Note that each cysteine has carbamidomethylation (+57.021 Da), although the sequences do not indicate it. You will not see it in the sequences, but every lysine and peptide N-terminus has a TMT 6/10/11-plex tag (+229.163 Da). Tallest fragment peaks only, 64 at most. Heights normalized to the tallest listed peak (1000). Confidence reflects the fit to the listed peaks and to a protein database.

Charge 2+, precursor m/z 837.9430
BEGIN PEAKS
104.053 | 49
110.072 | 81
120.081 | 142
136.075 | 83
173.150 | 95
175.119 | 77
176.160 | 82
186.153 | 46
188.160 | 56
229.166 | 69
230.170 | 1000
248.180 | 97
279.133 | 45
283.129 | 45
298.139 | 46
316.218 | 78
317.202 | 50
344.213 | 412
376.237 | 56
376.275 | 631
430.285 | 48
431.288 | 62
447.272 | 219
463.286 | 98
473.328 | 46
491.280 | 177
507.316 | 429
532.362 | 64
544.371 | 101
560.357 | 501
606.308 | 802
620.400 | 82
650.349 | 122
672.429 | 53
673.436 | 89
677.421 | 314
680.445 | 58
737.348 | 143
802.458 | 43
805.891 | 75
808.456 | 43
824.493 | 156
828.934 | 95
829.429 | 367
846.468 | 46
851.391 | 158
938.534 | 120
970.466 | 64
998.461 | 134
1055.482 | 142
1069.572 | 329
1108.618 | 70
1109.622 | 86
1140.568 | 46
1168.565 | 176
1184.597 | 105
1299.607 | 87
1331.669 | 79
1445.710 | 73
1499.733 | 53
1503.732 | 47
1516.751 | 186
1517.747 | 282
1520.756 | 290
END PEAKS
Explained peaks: 376.275 (y1 +K) | 507.316 (y2 +M) | 620.400 (y3 +I) | 677.421 (y4 +G) | 824.493 (y5 +F) | 938.534 (y6 +N) | 1069.572 (y7 +M) | 1184.597 (y8 +D) | 1331.669 (y9 +F) | 344.213 (b1 +N) | 491.280 (b2 +F) | 606.308 (b3 +D) | 737.348 (b4 +M) | 851.391 (b5 +N) | 998.461 (b6 +F) | 1055.482 (b7 +G) | 1168.565 (b8 +I) | 1299.607 (b9 +M) | 316.218 (a1) | 463.286 (a2) | 970.466 (a6) | 1140.568 (a8) | 828.934 (precursor-H2O++) | 829.429 (precursor-NH3++) | 104.053 (imm M) | 120.081 (imm F) | 230.170 (tag ion)
Assignment: NFDMNFGIMK, very high, 99%
Theoretical neutral mass: 1673.8675 Da; Matched intensity: 64%; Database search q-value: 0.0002; Residues the ladder does not order: none

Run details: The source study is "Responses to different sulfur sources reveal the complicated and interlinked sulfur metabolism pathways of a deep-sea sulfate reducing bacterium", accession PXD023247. The sample was sourced from Oceanidesulfovibrio marinus. The proteins had been digested by trypsin. These are HCD spectra acquired on Q Exactive Plus.